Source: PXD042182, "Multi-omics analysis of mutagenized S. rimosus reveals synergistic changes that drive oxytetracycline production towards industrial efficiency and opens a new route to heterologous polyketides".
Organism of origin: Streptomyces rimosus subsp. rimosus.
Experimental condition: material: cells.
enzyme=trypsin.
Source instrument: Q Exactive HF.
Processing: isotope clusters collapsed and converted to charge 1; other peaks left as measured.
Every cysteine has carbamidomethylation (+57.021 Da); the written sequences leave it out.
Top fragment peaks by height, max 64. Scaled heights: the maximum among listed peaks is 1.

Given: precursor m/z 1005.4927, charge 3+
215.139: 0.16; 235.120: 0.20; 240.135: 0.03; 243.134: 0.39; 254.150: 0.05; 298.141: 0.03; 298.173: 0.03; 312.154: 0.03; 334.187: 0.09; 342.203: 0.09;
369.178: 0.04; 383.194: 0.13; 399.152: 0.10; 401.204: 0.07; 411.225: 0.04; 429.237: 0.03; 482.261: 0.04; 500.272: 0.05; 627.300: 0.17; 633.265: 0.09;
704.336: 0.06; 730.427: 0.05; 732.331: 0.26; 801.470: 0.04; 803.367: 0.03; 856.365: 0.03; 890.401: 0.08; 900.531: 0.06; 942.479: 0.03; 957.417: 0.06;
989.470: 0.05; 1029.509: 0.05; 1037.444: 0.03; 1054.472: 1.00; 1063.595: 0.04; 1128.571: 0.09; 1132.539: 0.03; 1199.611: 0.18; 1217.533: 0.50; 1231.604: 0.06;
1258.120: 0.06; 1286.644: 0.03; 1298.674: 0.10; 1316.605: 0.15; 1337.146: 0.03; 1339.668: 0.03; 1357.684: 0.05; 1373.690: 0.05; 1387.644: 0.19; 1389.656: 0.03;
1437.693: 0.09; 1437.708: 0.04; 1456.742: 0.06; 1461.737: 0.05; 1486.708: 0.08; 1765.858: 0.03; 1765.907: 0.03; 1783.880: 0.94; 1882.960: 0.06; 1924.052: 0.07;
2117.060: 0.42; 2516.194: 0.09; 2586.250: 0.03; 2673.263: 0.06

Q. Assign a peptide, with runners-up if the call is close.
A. LEVSAPDADPHVPSLVAVYPTNDWHER
Confidence: very high, 99%
Lower-ranked matches: none

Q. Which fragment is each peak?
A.
215.139	a2
235.120	internal PH
243.134	b2
334.187	internal PHV
342.203	b3
399.152	internal PDAD
411.225	b4-H2O
429.237	b4
482.261	b5-H2O
500.272	b5
627.300	y4
633.265	internal PDADPH
856.365	y6
957.417	y7
1037.444	y8-NH3
1054.472	y8
1128.571	b22-NH3++
1132.539	b11
1217.533	y9
1231.604	b12
1258.120	y22++
1316.605	y10
1337.146	y24++
1387.644	y11
1486.708	y12
1765.858	y15-H2O
1783.880	y15
1882.960	y16
2117.060	y18
2586.250	y23
2673.263	y24

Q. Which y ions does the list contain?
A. y4, y6, y7, y8, y9, y10, y11, y12, y15, y16, y18, y22, y23 and y24.